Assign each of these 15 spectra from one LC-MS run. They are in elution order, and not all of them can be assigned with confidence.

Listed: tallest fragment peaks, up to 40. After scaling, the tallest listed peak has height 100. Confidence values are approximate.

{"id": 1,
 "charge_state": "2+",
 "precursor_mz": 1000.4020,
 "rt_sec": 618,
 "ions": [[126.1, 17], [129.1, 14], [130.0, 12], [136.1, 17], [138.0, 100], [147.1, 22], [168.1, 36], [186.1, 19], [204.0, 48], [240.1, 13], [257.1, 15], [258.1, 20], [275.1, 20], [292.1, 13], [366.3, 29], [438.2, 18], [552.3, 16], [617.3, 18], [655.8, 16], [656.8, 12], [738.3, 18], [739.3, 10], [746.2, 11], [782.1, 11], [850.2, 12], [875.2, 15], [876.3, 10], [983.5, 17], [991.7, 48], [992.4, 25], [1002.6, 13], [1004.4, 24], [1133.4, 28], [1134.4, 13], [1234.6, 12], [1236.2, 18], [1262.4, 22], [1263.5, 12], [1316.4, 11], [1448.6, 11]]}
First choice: SQ[Deamidated]REDEEEEEGENYQK (confidence 95%)
Fragment annotation: 147.1 = y1+ | 275.1 = y2+ | 438.2 = y3+ | 552.3 = y4+ | 738.3 = y6+ | 617.3 = b5+ | 746.2 = b6+ | 875.2 = b7+ | 1004.4 = b8+ | 1133.4 = b9+ | 1262.4 = b10+ | 1448.6 = b12+ | 129.1 = y1-H2O+ | 257.1 = y2-H2O+ | 258.1 = y2-NH3+ | 991.7 = parent-H2O++ | 992.4 = parent-NH3++ | 136.1 = imm Y | 739.3 = y6+ iso1 | 876.3 = b7+ iso1 | 1134.4 = b9+ iso1 | 1263.5 = b10+ iso1

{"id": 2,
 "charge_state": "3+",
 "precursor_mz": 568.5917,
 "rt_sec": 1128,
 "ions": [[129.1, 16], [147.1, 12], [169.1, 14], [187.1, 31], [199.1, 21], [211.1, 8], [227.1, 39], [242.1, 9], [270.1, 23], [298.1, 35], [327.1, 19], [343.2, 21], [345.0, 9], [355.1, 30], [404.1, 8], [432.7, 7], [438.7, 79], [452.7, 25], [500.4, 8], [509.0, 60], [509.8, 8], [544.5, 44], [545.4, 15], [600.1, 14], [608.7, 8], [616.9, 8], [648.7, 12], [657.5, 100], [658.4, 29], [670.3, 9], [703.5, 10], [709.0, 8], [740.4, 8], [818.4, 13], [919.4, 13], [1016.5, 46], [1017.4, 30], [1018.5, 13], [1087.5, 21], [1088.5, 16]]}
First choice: EGTCPEAPTDECKPVK (confidence 99%)
Fragment annotation: 147.1 = y1+ | 343.2 = y3+ | 703.5 = y6+ | 818.4 = y7+ | 919.4 = y8+ | 1016.5 = y9+ | 509.0 = y9++ | 1087.5 = y10+ | 544.5 = y10++ | 657.5 = y12++ | 438.7 = y12+++ | 709.0 = y13++ | 187.1 = b2+ | 129.1 = y1-H2O+ | 432.7 = y12-H2O+++ | 169.1 = b2-H2O+ | 270.1 = b3-H2O+ | 670.3 = b7-H2O+ | 1017.4 = y9+ iso1 | 1088.5 = y10+ iso1

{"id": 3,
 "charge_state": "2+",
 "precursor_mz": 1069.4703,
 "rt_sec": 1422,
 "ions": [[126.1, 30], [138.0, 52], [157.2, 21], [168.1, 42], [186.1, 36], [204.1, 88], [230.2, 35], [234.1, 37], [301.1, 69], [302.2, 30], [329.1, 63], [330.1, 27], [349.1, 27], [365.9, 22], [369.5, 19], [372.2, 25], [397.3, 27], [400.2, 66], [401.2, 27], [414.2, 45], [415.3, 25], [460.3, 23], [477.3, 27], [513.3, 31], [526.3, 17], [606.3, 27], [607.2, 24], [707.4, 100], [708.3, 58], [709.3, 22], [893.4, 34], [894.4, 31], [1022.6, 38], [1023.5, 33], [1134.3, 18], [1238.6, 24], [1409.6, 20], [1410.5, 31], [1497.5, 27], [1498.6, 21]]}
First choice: VDNALQSGN[Deamidated]SQ[Deamidated]ESVTEQDSK (confidence 65%) or VDNALQ[Deamidated]SGNSQ[Deamidated]ESVTEQDSK (confidence 15%) or VDNALQSGN[Deamidated]SQESVTEQ[Deamidated]DSK (confidence 10%)
The peaks do not settle the modification site.
Fragment annotation for the leading candidate: 234.1 = y2+ | 349.1 = y3+ | 477.3 = y4+ | 606.3 = y5+ | 707.4 = y6+ | 893.4 = y8+ | 1022.6 = y9+ | 1238.6 = y11+ | 1410.5 = y13+ | 1497.5 = y14+ | 329.1 = b3+ | 400.2 = b4+ | 513.3 = b5+ | 301.1 = a3+ | 372.2 = a4+ | 708.3 = y6+ iso1 | 1498.6 = y14+ iso1

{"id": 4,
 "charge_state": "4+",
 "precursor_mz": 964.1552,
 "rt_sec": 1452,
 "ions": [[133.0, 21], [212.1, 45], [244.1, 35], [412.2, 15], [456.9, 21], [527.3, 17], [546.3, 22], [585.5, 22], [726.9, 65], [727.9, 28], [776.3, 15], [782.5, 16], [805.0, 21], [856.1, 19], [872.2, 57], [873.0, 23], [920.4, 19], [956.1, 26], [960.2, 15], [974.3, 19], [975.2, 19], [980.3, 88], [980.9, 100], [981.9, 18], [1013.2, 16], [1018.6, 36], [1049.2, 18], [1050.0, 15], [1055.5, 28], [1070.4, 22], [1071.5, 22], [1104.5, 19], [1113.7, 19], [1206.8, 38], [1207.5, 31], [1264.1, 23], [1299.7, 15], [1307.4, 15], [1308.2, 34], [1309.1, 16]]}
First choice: DQGNQEQDPNISNGEEEEEKEPGEVGTHN[Deamidated]DNQER as its M+1 isotope (confidence 85%)
Fragment annotation: 546.3 = y4+ | 776.3 = y6+ | 1299.7 = y11+ | 856.1 = y15++ | 920.4 = y16++ | 1206.8 = y21++ | 1264.1 = y22++ | 1307.4 = y23++ | 872.2 = y23+++ | 980.3 = y26+++ | 1018.6 = y27+++ | 1104.5 = y29+++ | 244.1 = b2+

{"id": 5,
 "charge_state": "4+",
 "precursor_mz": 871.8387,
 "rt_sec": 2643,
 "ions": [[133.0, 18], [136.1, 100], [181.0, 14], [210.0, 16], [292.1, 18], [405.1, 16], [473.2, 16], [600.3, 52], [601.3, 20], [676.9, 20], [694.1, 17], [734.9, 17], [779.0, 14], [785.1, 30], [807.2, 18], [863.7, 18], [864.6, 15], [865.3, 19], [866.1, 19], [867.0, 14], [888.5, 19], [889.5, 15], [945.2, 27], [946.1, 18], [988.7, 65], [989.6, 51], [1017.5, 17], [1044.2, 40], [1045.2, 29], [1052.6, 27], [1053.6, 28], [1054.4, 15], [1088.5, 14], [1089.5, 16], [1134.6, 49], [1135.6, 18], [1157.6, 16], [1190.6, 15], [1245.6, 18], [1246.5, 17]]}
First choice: C[Carbamidomethyl]Q[Deamidated]C[Carbamidomethyl]DELC[Carbamidomethyl]SYYQSC[Carbamidomethyl]C[Carbamidomethyl]TDYTAEC[Carbamidomethyl]KPQVTR as its M+1 isotope (confidence 70%) or C[Carbamidomethyl]Q[Deamidated]C[Carbamidomethyl]DELC[Carbamidomethyl]SYYQSC[Carbamidomethyl]C[Carbamidomethyl]TDYTAEC[Carbamidomethyl]KPQ[Deamidated]VTR (confidence 10%)
Fragment annotation for the leading candidate: 600.3 = y5+ | 888.5 = y7+ | 1017.5 = y8+ | 1088.5 = y9+ | 676.9 = y11++ | 785.1 = y13++ | 865.3 = y14++ | 945.2 = y15++ | 988.7 = y16++ | 1052.6 = y17++ | 694.1 = b5+ | 807.2 = b6+ | 133.0 = a1+ | 136.1 = imm Y | 601.3 = y5+ iso1

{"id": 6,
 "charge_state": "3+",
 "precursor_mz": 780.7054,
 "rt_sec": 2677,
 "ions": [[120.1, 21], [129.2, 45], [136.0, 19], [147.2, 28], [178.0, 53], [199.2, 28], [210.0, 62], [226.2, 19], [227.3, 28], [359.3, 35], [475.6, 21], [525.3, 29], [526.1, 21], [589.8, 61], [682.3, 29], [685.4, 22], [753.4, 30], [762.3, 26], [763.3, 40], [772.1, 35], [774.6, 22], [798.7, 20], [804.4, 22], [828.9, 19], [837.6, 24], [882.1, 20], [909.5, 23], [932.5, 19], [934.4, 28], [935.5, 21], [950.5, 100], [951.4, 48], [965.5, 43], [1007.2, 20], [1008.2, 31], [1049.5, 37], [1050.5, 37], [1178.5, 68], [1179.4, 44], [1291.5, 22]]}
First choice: GGGGFSDKDLEDIVGGGEYKPDK (confidence 90%)
Termini: one end was not made by the enzyme
Fragment annotation: 147.2 = y1+ | 359.3 = y3+ | 950.5 = y9+ | 1049.5 = y10+ | 525.3 = y10++ | 882.1 = y16++ | 934.4 = b10+ | 1178.5 = b12+ | 589.8 = b12++ | 1291.5 = b13+ | 129.2 = y1-H2O+ | 932.5 = y9-H2O+ | 804.4 = b9-NH3+ | 120.1 = imm F | 136.0 = imm Y | 935.5 = b10+ iso1 | 951.4 = y9+ iso1 | 1179.4 = b12+ iso1

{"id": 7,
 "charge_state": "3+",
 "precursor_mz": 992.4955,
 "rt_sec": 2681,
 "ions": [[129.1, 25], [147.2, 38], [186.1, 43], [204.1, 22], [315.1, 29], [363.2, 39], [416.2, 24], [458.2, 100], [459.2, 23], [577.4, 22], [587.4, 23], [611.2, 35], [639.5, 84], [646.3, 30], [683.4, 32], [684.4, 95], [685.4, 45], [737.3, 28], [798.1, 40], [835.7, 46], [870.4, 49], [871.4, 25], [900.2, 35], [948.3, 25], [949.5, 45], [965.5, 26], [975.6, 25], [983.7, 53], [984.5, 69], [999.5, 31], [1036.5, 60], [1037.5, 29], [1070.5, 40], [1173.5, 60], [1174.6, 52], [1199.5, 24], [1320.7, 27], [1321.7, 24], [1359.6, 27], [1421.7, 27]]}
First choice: KPQSAVYSTGSNGILLC[Carbamidomethyl]EAEGEPQ[Deamidated]PTIK (confidence 85%)
Fragment annotation: 147.2 = y1+ | 458.2 = y4+ | 587.4 = y5+ | 684.4 = y6+ | 870.4 = y8+ | 999.5 = y9+ | 1070.5 = y10+ | 1199.5 = y11+ | 1359.6 = y12+ | 737.3 = y13++ | 639.5 = b13++ | 129.1 = y1-H2O+ | 611.2 = b6+ or b12++ | 459.2 = y4+ iso1 | 685.4 = y6+ iso1 | 871.4 = y8+ iso1

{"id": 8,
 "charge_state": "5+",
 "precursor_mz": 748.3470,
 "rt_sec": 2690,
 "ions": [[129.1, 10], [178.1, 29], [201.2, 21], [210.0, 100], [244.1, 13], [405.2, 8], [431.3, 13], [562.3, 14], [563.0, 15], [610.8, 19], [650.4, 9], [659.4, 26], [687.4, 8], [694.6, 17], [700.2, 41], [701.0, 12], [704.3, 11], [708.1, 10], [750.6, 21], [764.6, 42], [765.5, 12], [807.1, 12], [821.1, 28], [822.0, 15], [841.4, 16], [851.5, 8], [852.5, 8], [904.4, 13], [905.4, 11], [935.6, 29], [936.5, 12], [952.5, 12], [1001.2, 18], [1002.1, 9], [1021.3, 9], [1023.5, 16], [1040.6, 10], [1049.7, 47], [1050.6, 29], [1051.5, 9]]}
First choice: DHSHGPPLPQGPPPLLPMSC[Carbamidomethyl]SSC[Carbamidomethyl]QHATFGTN[Deamidated]GAQR (confidence 85%)
Fragment annotation: 431.3 = y4+ | 704.3 = y7+ | 851.5 = y8+ | 952.5 = y9+ | 1023.5 = y10+ | 1001.2 = y18++ | 1049.7 = y19++ | 700.2 = y19+++ | 841.4 = b8+ | 562.3 = b11++ | 610.8 = b12++ | 659.4 = b13++ | 708.1 = b14++ | 764.6 = b15++ | 821.1 = b16++ | 687.4 = y7-NH3+ | 1040.6 = y19-H2O++

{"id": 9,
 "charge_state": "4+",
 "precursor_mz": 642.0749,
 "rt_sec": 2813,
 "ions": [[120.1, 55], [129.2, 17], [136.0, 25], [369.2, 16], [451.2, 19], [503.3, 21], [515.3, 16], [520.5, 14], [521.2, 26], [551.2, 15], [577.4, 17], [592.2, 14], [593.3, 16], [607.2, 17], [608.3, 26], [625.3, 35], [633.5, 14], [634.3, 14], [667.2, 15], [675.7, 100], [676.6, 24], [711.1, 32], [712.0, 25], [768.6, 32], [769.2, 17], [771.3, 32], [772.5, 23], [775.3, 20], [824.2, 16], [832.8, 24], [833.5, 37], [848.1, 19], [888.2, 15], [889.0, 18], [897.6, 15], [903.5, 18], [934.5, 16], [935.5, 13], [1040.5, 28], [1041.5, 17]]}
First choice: QKPDGVFQ[Deamidated]EDAPVIHQEMIGGLR (confidence 75%) or QKPDGVFQEDAPVIHQ[Deamidated]EMIGGLR (confidence 10%)
The peaks do not settle the modification site.
Fragment annotation for the leading candidate: 515.3 = y5+ | 775.3 = y7+ | 903.5 = y8+ | 1040.5 = y9+ | 577.4 = y10++ | 675.7 = y12++ | 711.1 = y13++ | 768.6 = y14++ | 832.8 = y15++ | 897.6 = y16++ | 129.2 = b2++ | 625.3 = b6+ | 607.2 = b6-H2O+ | 608.3 = b6-NH3+ | 451.2 = b4-H2O+ or b8++ | 120.1 = imm F | 1041.5 = y9+ iso1

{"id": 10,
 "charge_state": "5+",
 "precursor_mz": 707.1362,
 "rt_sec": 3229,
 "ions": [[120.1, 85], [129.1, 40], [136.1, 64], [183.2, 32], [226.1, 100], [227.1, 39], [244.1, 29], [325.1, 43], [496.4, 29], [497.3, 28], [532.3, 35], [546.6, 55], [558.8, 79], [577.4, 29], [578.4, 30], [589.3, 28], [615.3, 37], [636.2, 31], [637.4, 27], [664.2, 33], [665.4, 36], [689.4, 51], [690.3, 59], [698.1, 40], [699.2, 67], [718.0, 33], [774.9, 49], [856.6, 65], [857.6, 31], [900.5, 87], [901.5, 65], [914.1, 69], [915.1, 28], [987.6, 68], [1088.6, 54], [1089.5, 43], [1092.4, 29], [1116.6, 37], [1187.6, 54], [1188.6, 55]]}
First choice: YASERN[Deamidated]GVNVISGPIFDYDYDGLHDTEDKIK (confidence 55%) or YASER[Deamidated]NGVNVISGPIFDYDYDGLHDTEDKIK (confidence 10%) or YASERNGVN[Deamidated]VISGPIFDYDYDGLHDTEDKIK (confidence 5%)
The peaks do not settle the modification site.
Fragment annotation for the leading candidate: 578.4 = y10++ | 774.9 = y13++ | 856.6 = y14++ | 914.1 = y15++ | 987.6 = y16++ | 1092.4 = y18++ | 546.6 = b10++ | 129.1 = y1-H2O+ | 589.3 = b5-H2O+ | 120.1 = imm F | 136.1 = imm Y

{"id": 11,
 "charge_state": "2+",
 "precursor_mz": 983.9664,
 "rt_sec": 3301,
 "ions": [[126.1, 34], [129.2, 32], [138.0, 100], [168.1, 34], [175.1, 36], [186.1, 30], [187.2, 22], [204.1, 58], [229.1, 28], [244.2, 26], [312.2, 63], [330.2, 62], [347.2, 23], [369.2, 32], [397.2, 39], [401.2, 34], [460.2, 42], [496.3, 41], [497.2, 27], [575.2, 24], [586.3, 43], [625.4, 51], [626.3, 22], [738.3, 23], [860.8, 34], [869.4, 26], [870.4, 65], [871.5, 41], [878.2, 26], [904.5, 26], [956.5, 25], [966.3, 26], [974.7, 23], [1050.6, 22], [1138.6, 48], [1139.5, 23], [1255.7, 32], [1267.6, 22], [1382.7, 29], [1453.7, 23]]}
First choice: IDTIAADESFTQ[Deamidated]VDIGDR (confidence 95%)
Fragment annotation: 175.1 = y1+ | 347.2 = y3+ | 460.2 = y4+ | 575.2 = y5+ | 904.5 = y8+ | 1138.6 = y10+ | 1267.6 = y11+ | 1382.7 = y12+ | 1453.7 = y13+ | 229.1 = b2+ | 330.2 = b3+ | 312.2 = b3-H2O+ | 496.3 = b5-H2O+ | 1139.5 = y10+ iso1

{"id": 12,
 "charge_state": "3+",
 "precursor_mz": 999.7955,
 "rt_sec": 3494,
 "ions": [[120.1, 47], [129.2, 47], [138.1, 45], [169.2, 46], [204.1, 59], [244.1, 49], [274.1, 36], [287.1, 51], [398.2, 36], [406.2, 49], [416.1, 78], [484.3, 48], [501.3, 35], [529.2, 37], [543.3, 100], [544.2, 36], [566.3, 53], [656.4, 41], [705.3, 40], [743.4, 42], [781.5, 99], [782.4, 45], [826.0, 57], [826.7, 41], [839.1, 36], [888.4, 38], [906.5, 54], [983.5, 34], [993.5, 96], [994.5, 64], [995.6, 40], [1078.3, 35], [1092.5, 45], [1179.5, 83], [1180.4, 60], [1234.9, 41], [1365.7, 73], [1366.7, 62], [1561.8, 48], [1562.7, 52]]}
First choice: N[Deamidated]GNELSDFQTNVDPVGESVSYSIHSTAK as its M+1 isotope (confidence 75%) or N[Deamidated]GNELSDFQ[Deamidated]TNVDPVGESVSYSIHSTAK (confidence 5%)
A deamidated peptide is hard to tell from a heavier isotope of the unmodified one.
Fragment annotation for the leading candidate: 406.2 = y4+ | 543.3 = y5+ | 656.4 = y6+ | 743.4 = y7+ | 906.5 = y8+ | 993.5 = y9+ | 1092.5 = y10+ | 1179.5 = y11+ | 1365.7 = y13+ | 1561.8 = y15+ | 781.5 = y15++ | 839.1 = y16++ | 888.4 = y17++ | 1234.9 = y23++ | 287.1 = b3+ | 416.1 = b4+ | 529.2 = b5+ | 129.2 = y1-H2O+ | 120.1 = imm F | 544.2 = y5+ iso1 | 994.5 = y9+ iso1 | 1180.4 = y11+ iso1 | 1366.7 = y13+ iso1 | 1562.7 = y15+ iso1

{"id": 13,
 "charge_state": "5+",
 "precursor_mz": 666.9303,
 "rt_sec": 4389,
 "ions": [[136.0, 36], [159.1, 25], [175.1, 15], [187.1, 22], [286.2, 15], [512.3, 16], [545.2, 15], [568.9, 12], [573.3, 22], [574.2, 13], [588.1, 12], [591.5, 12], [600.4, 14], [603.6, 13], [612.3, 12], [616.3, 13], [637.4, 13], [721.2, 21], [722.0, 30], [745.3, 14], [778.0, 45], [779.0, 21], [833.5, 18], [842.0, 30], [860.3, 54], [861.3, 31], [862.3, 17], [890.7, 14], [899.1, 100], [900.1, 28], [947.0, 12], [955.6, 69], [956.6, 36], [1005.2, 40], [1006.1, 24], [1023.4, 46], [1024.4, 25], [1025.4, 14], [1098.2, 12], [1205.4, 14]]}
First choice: RMPC[Carbamidomethyl]AEDYLSVVLNQ[Deamidated]LC[Carbamidomethyl]VLHEKTPVSDR (confidence 20%) or RMPC[Carbamidomethyl]AEDYLSVVLN[Deamidated]QLC[Carbamidomethyl]VLHEKTPVSDR (confidence 5%)
The peaks do not settle the modification site.
Fragment annotation for the leading candidate: 175.1 = y1+ | 573.3 = y5+ | 591.5 = y10++ | 721.2 = y12++ | 842.0 = y14++ | 899.1 = y15++ | 955.6 = y16++ | 637.4 = y16+++ | 1005.2 = y17++ | 1098.2 = y19++ | 545.2 = b4+ | 616.3 = b5+ | 745.3 = b6+ | 860.3 = b7+ | 1023.4 = b8+ | 512.3 = b8++ | 568.9 = b9++ | 612.3 = b10++ | 1205.4 = b10-H2O+ | 136.0 = imm Y | 861.3 = b7+ iso1 | 1024.4 = b8+ iso1

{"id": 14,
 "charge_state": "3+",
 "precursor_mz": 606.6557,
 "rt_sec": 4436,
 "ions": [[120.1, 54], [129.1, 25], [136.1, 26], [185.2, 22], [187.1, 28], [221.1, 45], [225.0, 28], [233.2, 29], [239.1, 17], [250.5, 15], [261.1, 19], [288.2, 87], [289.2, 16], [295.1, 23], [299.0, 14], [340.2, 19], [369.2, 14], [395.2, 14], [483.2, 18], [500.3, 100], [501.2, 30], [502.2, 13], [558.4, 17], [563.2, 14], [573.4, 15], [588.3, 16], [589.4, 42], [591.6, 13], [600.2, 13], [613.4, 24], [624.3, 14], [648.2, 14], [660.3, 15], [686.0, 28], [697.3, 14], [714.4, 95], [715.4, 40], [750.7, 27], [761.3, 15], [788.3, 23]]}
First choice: FLEQ[Deamidated]ELETITIPDLR (confidence 95%)
Fragment annotation: 288.2 = y2+ | 500.3 = y4+ | 613.4 = y5+ | 714.4 = y6+ | 261.1 = b2+ | 648.2 = b5+ | 761.3 = b6+ | 660.3 = b11++ | 697.3 = y6-NH3+ | 233.2 = a2+ | 120.1 = imm F | 501.2 = y4+ iso1 | 715.4 = y6+ iso1

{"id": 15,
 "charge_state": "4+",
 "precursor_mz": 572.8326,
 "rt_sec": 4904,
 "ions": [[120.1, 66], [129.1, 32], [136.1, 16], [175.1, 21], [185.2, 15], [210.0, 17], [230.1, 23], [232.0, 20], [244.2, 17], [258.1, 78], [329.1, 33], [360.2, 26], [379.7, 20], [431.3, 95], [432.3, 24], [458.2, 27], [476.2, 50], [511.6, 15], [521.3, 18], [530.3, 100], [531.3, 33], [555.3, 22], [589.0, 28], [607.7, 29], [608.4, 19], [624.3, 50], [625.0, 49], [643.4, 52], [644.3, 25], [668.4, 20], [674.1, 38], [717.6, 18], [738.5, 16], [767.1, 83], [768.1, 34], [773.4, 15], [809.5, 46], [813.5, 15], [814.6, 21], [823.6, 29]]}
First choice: LDAHKVLSALQAVQ[Deamidated]GLLVAQGR (confidence 80%) or LDAHKVLSALQ[Deamidated]AVQGLLVAQGR (confidence 10%)
The peaks do not settle the modification site.
Fragment annotation for the leading candidate: 175.1 = y1+ | 232.0 = y2+ | 360.2 = y3+ | 431.3 = y4+ | 530.3 = y5+ | 643.4 = y6+ | 813.5 = y8+ | 521.3 = y10++ | 589.0 = b11++ | 624.3 = b12++ | 674.1 = b13++ | 767.1 = b15++ | 823.6 = b16++ | 814.6 = b16-H2O++ | 738.5 = b14++ or y7-H2O+ | 432.3 = y4+ iso1 | 531.3 = y5+ iso1 | 644.3 = y6+ iso1

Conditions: The sample derives from Homo sapiens. The study asks whether pregnancy-related proteins in cerebrospinal fluid are associated with preeclampsia. CSF collected at spinal anesthesia from preeclamptic women, normotensive pregnant women and non-pregnant women was compared by label-free proteomics. Recorded for this sample: material: cerebrospinal fluid; clinical group: non-pregnant. The enzyme used for digestion was trypsin. The mass spectrometer used was Orbitrap Fusion Lumos, with HCD as the fragmentation method. Low-resolution MS/MS; allow 0.5 m/z on fragment masses.